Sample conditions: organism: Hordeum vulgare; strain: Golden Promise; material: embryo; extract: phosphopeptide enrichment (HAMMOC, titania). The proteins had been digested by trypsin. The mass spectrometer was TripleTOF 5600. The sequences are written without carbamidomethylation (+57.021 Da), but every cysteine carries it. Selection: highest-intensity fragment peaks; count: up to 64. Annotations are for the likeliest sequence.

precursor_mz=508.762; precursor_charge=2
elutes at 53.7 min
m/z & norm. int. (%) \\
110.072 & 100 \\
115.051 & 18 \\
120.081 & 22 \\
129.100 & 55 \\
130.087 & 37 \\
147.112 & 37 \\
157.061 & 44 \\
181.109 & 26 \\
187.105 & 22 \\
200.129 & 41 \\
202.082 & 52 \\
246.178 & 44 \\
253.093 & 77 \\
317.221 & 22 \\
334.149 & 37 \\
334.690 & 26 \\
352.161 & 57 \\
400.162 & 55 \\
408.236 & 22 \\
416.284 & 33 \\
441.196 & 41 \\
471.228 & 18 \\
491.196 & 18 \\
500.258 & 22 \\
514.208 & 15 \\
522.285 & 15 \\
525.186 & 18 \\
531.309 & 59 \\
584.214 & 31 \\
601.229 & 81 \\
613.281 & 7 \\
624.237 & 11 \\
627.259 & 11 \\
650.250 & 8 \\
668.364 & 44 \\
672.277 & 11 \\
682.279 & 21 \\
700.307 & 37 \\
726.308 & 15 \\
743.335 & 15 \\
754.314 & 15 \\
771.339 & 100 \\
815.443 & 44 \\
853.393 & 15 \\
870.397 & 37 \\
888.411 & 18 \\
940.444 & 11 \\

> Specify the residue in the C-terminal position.
K = lysine.

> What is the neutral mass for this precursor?
Evaluating 2 × (m/z − 1.00728) gives 1015.509 Da.

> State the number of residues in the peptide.
It has 9 residues.

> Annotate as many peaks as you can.
immonium H	110.07
immonium F	120.08
y1-H2O	129.10
y1-NH3	130.09
y1	147.11
b2	202.08
y2	246.18
internal HD	253.09
y3	317.22
y6^2+	334.69
internal HDV	352.16
internal FHD	400.16
y4	416.28
precursor-NH3^2+	500.26
y5	531.31
b5-NH3	584.21
b5	601.23
y6	668.36
b6	700.31
b7-NH3	754.31
b7	771.34
y7	815.44
b8-NH3	853.39
b8	870.40

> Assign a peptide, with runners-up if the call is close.
1) SNFHDVAVK (0.99)